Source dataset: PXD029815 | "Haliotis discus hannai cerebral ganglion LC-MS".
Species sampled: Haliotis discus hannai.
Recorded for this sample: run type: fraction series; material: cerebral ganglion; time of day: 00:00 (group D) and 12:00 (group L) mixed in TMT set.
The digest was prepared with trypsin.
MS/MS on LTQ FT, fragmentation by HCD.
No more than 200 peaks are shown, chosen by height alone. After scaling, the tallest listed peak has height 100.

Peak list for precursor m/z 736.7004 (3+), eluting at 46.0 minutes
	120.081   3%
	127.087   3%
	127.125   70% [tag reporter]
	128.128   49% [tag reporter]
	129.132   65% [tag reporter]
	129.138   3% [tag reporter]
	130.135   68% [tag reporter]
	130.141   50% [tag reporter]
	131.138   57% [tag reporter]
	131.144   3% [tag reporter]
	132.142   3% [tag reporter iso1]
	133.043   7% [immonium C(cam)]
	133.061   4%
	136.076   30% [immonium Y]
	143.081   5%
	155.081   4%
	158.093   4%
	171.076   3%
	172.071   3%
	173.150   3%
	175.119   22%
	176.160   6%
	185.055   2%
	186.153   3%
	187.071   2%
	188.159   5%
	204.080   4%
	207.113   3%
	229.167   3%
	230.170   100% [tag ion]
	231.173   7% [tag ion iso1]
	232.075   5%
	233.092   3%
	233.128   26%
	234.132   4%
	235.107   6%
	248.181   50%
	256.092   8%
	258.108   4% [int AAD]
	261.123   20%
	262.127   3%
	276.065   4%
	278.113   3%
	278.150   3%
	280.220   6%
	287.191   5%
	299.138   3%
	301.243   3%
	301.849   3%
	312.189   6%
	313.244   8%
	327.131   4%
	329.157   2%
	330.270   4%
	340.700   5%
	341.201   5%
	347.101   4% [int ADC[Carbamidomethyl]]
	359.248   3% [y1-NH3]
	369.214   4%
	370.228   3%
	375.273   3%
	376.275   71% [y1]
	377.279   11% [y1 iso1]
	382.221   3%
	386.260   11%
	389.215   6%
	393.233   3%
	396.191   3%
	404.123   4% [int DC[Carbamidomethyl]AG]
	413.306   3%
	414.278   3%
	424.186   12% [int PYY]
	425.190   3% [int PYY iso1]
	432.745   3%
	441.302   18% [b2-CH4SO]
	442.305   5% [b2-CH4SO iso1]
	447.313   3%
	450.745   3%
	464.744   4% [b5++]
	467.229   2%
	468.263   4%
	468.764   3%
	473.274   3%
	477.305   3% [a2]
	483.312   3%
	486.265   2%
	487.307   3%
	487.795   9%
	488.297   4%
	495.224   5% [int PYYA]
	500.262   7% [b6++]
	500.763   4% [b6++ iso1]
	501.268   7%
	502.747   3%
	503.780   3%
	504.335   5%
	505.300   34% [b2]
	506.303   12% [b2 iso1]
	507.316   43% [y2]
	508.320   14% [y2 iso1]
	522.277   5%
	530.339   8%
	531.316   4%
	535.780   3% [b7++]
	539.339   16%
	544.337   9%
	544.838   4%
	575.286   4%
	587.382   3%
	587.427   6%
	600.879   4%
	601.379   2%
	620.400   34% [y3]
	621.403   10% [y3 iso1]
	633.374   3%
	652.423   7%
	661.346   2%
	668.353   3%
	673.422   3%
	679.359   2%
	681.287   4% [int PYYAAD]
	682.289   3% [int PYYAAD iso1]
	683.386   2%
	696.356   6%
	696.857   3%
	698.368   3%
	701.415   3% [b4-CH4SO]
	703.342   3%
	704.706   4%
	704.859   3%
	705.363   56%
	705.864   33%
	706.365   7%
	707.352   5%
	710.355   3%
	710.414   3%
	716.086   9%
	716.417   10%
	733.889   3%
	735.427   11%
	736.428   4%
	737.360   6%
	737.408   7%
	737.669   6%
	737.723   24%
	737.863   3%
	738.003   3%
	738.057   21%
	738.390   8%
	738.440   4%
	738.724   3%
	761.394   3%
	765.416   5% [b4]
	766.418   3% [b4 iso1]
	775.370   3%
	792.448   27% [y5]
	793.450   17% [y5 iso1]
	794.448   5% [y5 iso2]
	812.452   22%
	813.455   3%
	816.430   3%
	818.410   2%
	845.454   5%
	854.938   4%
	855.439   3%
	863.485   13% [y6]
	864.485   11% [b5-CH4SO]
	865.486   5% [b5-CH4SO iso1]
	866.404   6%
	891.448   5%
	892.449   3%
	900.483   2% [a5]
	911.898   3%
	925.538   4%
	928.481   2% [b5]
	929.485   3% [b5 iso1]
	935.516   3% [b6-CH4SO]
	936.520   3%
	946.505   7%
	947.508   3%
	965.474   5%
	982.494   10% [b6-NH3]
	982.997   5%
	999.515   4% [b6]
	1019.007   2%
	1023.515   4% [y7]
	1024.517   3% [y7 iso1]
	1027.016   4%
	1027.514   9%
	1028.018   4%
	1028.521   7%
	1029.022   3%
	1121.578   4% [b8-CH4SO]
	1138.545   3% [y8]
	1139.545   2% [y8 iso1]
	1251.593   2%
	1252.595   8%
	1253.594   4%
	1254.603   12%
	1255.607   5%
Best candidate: M[Oxidation]K[TMT6plex]PYYAADC[Carbamidomethyl]AGDLMK[TMT6plex] [0.98]
Monoisotopic mass: 2207.0831 Da
Cleavages seen: 11 of 14
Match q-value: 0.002
Protein match: Hemocyanin type 1 (A0A7R6RYX0)
Location: 3147-3161
Measured neutral mass: 2207.079 Da